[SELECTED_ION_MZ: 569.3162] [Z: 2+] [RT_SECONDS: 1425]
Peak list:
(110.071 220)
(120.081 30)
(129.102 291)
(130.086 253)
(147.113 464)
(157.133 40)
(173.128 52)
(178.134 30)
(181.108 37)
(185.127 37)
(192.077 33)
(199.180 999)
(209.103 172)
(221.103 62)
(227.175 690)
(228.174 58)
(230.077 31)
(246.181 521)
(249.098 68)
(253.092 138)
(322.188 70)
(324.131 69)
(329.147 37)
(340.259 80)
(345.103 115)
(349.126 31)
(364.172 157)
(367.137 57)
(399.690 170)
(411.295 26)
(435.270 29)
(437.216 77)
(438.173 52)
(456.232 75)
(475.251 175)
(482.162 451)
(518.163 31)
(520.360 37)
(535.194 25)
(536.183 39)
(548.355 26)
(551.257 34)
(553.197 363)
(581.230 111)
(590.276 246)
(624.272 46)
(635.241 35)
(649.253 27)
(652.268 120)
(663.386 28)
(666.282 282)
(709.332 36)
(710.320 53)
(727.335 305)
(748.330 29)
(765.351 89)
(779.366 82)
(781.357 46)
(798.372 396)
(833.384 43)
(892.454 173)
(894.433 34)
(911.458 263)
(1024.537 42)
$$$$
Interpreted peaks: y1+ = 147.113; y2+ = 246.181; y4+ = 475.251; y5+ = 590.276; y6+ = 727.335; y6++ = 364.172; y7+ = 798.372; y7++ = 399.690; y8+ = 911.458; y8++ = 456.232; y9+ = 1024.537; b2+ = 227.175; b3+ = 340.259; b4+ = 411.295; b5+ = 548.355; b6+ = 663.386; b8+ = 892.454; y1-H2O+ = 129.102; y1-NH3+ = 130.086; y6-H2O+ = 709.332; y8-NH3+ = 894.433; a2+ = 199.180; a5+ = 520.360; internal-IA-CO = 157.133; internal-AH-CO = 181.108; internal-IA = 185.127; internal-AH = 209.103; internal-DN = 230.077; internal-HD = 253.092; internal-IAH = 322.188; internal-AHD = 324.131; internal-NDV = 329.147; internal-DND = 345.103; internal-HDN = 367.137; internal-LIAH = 435.270; internal-IAHD = 437.216; internal-AHDN = 438.173; internal-HDND = 482.162; immonium H = 110.071
Proposed sequence: LLIAHDNDVK - 99%
Mods: none; Molecular formula: C50H84N14O16; Calculated monoisotopic mass: 1136.6190 Da; Precursor error: -1.0 ppm; Share of listed intensity explained: 80%; Measured neutral mass: 1136.618 Da; Order taken from the database: N7-D8

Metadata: Conditions of this sample: run type: standard. The method of fragmentation was HCD. Origin: chemical peptide synthesis.